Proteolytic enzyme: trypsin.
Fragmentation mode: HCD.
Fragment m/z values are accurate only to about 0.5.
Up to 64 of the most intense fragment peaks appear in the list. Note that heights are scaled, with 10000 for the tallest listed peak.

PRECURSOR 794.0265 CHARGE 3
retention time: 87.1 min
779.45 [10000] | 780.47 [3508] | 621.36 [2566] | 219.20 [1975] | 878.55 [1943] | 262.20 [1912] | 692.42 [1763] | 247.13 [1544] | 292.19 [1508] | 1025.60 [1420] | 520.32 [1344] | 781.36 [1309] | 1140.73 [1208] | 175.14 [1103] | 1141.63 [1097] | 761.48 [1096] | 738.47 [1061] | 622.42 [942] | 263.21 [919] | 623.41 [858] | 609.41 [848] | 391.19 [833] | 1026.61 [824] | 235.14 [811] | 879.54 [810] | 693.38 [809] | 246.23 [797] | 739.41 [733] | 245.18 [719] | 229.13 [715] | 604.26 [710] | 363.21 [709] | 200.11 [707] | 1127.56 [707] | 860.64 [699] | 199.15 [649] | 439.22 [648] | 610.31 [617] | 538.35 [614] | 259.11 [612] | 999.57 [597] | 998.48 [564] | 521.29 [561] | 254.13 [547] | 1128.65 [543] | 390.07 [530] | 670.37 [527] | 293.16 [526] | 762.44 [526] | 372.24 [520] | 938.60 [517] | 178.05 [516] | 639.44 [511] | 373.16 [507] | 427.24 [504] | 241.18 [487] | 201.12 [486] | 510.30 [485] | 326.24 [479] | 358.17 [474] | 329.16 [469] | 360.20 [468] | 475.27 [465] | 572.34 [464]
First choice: VFYQAEMEELDFVSATEESR, probability 99%
Modified residues: none
Molecular formula: C104H154N24O38S
Monoisotopic mass: 2379.0577 Da
Intensity explained: 64%
Cleavages seen: 16 of 19
Interpreted peaks:
* 175.14 = y1
* 262.20 = y2
* 391.19 = y3
* 520.32 = y4
* 621.36 = y5
* 692.42 = y6
* 779.45 = y7
* 878.55 = y8
* 1025.60 = y9
* 1140.73 = y10
* 247.13 = b2
* 538.35 = b4
* 609.41 = b5
* 738.47 = b6
* 998.48 = b8
* 1127.56 = b9
* 245.18 = y2-NH3
* 761.48 = y7-H2O
* 229.13 = b2-H2O
* 219.20 = a2
* 622.42 = y5 isotope
* 693.38 = y6 isotope
* 780.47 = y7 isotope
* 879.54 = y8 isotope
* 1026.61 = y9 isotope
* 1128.65 = b9 isotope
* 1141.63 = y10 isotope